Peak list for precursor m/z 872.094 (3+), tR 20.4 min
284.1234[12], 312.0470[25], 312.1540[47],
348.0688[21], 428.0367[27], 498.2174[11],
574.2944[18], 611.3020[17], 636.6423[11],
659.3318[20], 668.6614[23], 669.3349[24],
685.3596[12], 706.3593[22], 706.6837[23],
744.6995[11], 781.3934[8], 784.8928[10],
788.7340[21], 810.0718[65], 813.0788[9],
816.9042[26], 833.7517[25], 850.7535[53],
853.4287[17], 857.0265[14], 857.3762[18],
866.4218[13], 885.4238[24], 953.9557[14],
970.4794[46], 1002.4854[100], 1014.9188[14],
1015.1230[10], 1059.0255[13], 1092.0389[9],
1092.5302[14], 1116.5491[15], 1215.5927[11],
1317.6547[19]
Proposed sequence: DAPVDLPHHAGELDVEREM[Oxidation]AGLAR 90%
Mods: oxidation on M19
Chemical formula: C110H176N34O38S
Matched intensity: 55%
Taxon: Caulobacter vibrioides
Residues whose order the peaks leave open: G11-D14, V15-R24
Annotated peaks:
284.1234[12] b3, 312.0470[25] ?, 312.1540[47] internal PVD,
348.0688[21] ?, 428.0367[27] ?, 498.2174[11] b5,
574.2944[18] y10 2+, 611.3020[17] b6, 636.6423[11] ?,
659.3318[20] ?, 668.6614[23] ?, 669.3349[24] ?,
685.3596[12] ?, 706.3593[22] ?, 706.6837[23] ?,
744.6995[11] ?, 781.3934[8] y14 2+, 784.8928[10] ?,
788.7340[21] ?, 810.0718[65] y22 3+, 813.0788[9] ?,
816.9042[26] y15 2+, 833.7517[25] y23 3+, 850.7535[53] prec-CH4SO 3+,
853.4287[17] y16-CH4SO 2+, 857.0265[14] ?, 857.3762[18] ?,
866.4218[13] prec-NH3 3+, 885.4238[24] y16 2+, 953.9557[14] y17 2+,
970.4794[46] ?, 1002.4854[100] y18 2+, 1014.9188[14] ?,
1015.1230[10] ?, 1059.0255[13] y19 2+, 1092.0389[9] ?,
1092.5302[14] b11-H2O, 1116.5491[15] y20 2+, 1215.5927[11] ?,
1317.6547[19] ?

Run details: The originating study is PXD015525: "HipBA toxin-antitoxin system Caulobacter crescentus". The sample is from Caulobacter vibrioides NA1000. Recorded for this sample: strain: NA1000; material: cells; genotype: wild type; time: exponential phase; medium: PYE; extract: SCX fraction, IMAC phosphopeptide enrichment. The protease here was trypsin. Acquisition details: instrument Q Exactive, fragmentation HCD.